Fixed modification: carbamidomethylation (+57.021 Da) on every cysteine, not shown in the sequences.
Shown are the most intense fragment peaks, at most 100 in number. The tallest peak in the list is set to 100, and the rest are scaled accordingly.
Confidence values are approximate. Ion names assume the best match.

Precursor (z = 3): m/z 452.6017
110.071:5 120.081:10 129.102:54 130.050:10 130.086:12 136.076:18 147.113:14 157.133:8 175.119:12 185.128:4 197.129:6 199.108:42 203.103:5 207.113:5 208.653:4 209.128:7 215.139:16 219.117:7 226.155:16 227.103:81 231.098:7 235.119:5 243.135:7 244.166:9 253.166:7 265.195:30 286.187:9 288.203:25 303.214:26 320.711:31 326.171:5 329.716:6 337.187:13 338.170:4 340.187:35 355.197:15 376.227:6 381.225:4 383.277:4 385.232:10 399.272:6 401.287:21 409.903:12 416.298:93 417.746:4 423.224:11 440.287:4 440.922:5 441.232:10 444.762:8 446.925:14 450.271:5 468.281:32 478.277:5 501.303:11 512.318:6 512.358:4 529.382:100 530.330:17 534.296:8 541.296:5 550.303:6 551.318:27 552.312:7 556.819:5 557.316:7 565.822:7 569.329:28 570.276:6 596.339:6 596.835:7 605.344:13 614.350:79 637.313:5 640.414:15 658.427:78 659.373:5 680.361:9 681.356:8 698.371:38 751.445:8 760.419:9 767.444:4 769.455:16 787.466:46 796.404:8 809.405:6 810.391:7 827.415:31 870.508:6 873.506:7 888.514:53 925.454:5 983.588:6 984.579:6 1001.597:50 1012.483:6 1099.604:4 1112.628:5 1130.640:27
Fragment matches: y1-H2O at 129.102 | y1-NH3 at 130.086 | y1 at 147.113 | internal LT-H2O at 197.129 | internal PE-CO at 199.108 | internal TE-CO at 203.103 | y3²⁺ at 208.653 | b2-NH3 at 209.128 | internal LT at 215.139 | b2 at 226.155 | internal PE at 227.103 | internal TE at 231.098 | internal EL at 243.135 | y4²⁺ at 265.195 | y2-NH3 at 286.187 | y2 at 303.214 | y5-H2O²⁺ at 320.711 | y5²⁺ at 329.716 | b3-H2O at 337.187 | b3-NH3 at 338.170 | internal PEL at 340.187 | b3 at 355.197 | internal LIR at 383.277 | y6-H2O²⁺ at 385.232 | y3-NH3 at 399.272 | y10³⁺ at 409.903 | y3 at 416.298 | a4 at 440.287 | internal PELT at 441.232 | y7²⁺ at 444.762 | parent-NH3³⁺ at 446.925 | b4-H2O at 450.271 | b4 at 468.281 | y8²⁺ at 501.303 | internal ELIR at 512.318 | y4-NH3 at 512.358 | y4 at 529.382 | b5-H2O at 551.318 | y9-H2O²⁺ at 556.819 | y9-NH3²⁺ at 557.316 | y9²⁺ at 565.822 | b5 at 569.329 | internal PELTE at 570.276 | b10-H2O²⁺ at 596.339 | b10-NH3²⁺ at 596.835 | b10²⁺ at 605.344 | y10²⁺ at 614.350 | y5-H2O at 640.414 | y5 at 658.427 | b6-H2O at 680.361 | b6 at 698.371 | y6-H2O at 769.455 | y6 at 787.466 | b7-H2O at 809.405 | b7-NH3 at 810.391 | b7 at 827.415 | y7-H2O at 870.508 | y7 at 888.514 | y8-H2O at 983.588 | y8-NH3 at 984.579 | y8 at 1001.597 | y9-H2O at 1112.628 | y9 at 1130.640
Assignment: KPELTEELIRK - confident, 99%
Calculated mass: 1354.7820 Da
Bond coverage: 10 of 10
Measured neutral mass: 1354.783 Da
Order not fixed by the main ion series: none

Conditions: Digested with trypsin. Spectra from Orbitrap Exploris 480, fragmentation method HCD.